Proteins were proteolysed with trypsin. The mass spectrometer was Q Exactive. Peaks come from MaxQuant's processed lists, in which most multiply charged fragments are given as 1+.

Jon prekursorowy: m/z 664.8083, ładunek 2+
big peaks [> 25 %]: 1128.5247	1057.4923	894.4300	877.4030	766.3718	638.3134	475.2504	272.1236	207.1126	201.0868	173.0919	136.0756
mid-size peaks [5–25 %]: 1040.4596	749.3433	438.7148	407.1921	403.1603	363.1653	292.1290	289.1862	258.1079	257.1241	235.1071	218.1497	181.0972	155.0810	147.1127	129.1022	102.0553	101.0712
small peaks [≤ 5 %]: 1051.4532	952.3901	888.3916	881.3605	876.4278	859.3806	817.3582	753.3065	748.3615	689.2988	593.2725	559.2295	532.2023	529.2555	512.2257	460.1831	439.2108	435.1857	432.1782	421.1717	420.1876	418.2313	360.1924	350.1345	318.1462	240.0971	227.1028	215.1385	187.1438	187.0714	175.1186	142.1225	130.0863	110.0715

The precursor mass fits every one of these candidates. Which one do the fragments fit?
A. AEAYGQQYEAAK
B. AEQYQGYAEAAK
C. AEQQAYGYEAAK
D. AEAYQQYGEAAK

D (AEAYQQYGEAAK). b and y ions matched to peaks: 11 for A, 6 for B, 7 for C and 14 for D.

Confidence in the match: 0.99
Identified fragments: {"101.07": "imm(Q)", "102.06": "imm(E)", "129.10": "y1-H2O", "130.09": "y1-NH3", "136.08": "imm(Y)", "147.11": "y1", "173.09": "a2", "187.07": "int(GE)", "201.09": "b2", "207.11": "int(AY-CO)", "218.15": "y2", "235.11": "int(AY)", "240.10": "int(GEA-H2O)", "257.12": "int(QQ)", "258.11": "int(GEA)", "272.12": "b3", "289.19": "y3", "292.13": "int(YQ)", "350.13": "int(YGE)", "363.17": "int(AYQ)", "407.19": "a4", "418.23": "y4", "420.19": "int(YQQ)", "421.17": "int(YGEA)", "435.19": "b4", "438.71": "y8-H2O(2+)", "475.25": "y5", "529.26": "y9(2+)", "638.31": "y6", "748.36": "y7-H2O", "749.34": "y7-NH3", "766.37": "y7", "876.43": "y8-H2O", "877.40": "y8-NH3", "894.43": "y8", "1040.46": "y9-NH3", "1057.49": "y9", "1128.52": "y10"}